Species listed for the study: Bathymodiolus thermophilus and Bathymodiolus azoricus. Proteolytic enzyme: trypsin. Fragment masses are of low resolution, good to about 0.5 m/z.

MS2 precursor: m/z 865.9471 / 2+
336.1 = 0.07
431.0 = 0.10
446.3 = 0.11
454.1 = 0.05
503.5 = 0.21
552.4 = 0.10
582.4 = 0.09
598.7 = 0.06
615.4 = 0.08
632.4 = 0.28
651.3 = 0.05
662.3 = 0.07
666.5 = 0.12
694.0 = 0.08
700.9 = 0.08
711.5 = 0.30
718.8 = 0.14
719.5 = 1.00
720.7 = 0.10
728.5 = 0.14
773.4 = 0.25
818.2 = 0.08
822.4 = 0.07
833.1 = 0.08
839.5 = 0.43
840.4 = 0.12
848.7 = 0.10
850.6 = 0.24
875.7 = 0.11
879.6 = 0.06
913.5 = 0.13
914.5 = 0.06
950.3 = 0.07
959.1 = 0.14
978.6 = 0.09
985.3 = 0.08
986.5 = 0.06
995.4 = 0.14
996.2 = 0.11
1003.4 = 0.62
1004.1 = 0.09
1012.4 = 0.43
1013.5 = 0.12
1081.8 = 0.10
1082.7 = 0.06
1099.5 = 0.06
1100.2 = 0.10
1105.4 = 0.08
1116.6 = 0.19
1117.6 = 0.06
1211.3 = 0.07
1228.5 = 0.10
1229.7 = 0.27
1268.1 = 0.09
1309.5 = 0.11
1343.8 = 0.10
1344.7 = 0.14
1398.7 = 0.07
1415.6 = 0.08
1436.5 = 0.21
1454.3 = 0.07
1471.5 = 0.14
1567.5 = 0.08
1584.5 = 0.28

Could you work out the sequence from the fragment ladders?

The uncharged mass of the precursor at m/z 865.9471 (2+) is 1729.880 Da.

For the y series, read from the C-terminus and start from water plus a proton (19.018):
y 446.3: +427.3 = an unread stretch
y 503.5: +57.2 = G
y 632.4: +128.9 = E
y 719.5: +87.1 = S
y 818.2: +98.7 = V
y 875.7: +57.5 = G
y 1003.4: +127.7 = K/Q
y 1116.6: +113.2 = L/I
y 1229.7: +113.1 = L/I
y 1343.8: +114.1 = N
Delta mass, final y ion to intact peptide (MH+): 387.1 = an unread stretch

Beginning at a proton (1.007), read the b ions from the N-terminus:
b 728.5: +727.5 = an unread stretch
b 913.5: +185.0 = a gap, perhaps A + N, or G + K/Q
b 1012.4: +98.9 = V
b 1228.5: +216.1 = a gap, perhaps C + L/I, or D + T, or E + S
b 1471.5: +243.0 = a gap, perhaps D + K/Q, or E + N, or G + W, or R + S
Step from the final b ion to the whole peptide (MH+ - H2O): 241.4 = a gap, perhaps K/Q + L/I

b 1471.5 plus y 446.3 differs from the neutral mass plus two protons by 185.9 = W

Sequence with mass gaps: [387.1 Da]NLL(K/Q)GVSEGW[241.4 Da]. L = Leu or Ile.

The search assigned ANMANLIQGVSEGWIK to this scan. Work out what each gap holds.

The gap of 387.1 is ANMA, calculated 387.158.
The gap of 241.4 is IK, calculated 241.179.
Its calculated mass is 1729.882 Da, and the precursor gives 1729.880.

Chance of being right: 0.99
Fragment assignments: 446.3 y3, 503.5 y4, 632.4 y5, 711.5 b7-NH3, 719.5 y6, 728.5 b7, 773.4 y14 2+, 818.2 y7, 839.5 b8-NH3, 840.4 b8-NH3 M+1, 875.7 y8, 913.5 b9, 914.5 b9 M+1, 986.5 y9-NH3, 995.4 b10-NH3, 1003.4 y9, 1012.4 b10, 1013.5 b10 M+1, 1116.6 y10, 1117.6 y10 M+1, 1228.5 b12, 1229.7 y11, 1343.8 y12, 1471.5 b14